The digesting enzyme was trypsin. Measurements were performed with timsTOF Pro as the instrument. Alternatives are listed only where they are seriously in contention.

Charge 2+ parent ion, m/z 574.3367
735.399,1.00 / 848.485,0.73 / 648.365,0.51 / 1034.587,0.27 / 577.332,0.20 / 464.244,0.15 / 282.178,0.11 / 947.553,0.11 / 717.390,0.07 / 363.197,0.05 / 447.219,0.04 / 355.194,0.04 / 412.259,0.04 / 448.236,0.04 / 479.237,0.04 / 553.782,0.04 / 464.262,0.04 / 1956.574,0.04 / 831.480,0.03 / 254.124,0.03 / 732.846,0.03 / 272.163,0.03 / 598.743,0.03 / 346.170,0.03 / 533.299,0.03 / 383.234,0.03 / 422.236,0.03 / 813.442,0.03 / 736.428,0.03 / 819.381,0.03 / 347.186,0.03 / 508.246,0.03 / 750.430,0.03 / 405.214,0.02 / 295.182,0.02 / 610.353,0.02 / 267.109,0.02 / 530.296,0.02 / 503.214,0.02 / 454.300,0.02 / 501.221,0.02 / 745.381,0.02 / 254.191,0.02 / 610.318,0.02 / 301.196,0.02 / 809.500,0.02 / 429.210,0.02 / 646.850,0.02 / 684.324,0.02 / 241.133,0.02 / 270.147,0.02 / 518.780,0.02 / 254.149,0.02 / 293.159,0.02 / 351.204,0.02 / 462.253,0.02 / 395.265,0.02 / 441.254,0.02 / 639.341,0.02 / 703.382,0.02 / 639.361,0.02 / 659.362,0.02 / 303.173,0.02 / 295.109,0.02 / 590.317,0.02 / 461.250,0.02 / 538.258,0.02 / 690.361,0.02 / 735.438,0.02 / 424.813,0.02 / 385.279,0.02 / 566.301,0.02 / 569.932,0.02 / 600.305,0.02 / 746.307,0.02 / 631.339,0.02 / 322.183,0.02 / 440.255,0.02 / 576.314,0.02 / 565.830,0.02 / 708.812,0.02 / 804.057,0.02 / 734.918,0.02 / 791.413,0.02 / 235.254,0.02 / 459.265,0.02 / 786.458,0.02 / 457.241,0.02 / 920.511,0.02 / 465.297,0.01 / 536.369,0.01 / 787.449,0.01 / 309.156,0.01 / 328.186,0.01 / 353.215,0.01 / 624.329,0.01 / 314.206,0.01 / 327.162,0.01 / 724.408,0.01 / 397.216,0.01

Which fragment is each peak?
363.197: y3
464.244: y4
577.332: y5
648.365: y6
735.399: y7
848.485: y8
947.553: y9
1034.587: y10
346.170: y3-NH3
447.219: y4-NH3
631.339: y6-NH3
717.390: y7-H2O
282.178: b3-H2O
395.265: b4-H2O
565.830: prec-NH3++
254.149: int. LSA-H2O
272.163: int. LSA

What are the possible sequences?
LSVLSAITSTR
Assignment confidence: high

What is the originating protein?
Eukaryotic peptide chain release factor subunit 1 (sup45, P79063), residues 66 to 76.

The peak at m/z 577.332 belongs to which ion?
Assignment for m/z 577.332: y5, i.e. the last 5 residues (ITSTR), charge 1+.

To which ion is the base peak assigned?
The ion y7 gives the peak at m/z 735.399; it corresponds to the last 7 residues (SAITSTR), charge 1+.

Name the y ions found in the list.
y3, y4, y5, y6, y7, y8, y9 and y10.